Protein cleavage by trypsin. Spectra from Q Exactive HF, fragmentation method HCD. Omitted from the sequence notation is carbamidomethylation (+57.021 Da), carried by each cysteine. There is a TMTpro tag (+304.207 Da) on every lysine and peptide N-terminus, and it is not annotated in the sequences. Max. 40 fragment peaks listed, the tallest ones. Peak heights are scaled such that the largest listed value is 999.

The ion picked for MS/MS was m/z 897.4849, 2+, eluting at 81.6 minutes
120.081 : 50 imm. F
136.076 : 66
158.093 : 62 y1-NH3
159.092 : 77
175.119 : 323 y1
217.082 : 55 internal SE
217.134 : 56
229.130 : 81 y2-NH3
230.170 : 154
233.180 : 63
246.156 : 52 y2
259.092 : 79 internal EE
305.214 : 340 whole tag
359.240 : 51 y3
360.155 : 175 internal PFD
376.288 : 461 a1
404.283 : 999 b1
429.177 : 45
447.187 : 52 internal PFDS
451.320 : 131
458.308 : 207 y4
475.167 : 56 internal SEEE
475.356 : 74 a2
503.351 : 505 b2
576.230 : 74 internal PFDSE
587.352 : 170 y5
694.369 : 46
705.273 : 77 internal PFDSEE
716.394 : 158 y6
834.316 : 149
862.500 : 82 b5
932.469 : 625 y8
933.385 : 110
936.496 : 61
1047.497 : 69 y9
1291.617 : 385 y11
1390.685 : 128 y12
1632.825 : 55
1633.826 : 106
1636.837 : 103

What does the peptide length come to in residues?
The peptide has 13 residues.

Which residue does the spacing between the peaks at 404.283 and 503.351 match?
For a gap of 99.068, the match is valine (V), with residue mass 99.068.

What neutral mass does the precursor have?
1792.955 Da, calculated as (m/z − 1.00728) × 2.

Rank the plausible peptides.
VVPFDSEEEVIAR
Probability: 0.99

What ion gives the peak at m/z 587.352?
Identity of m/z 587.352: y5 - the last 5 residues (EVIAR), charge 1+.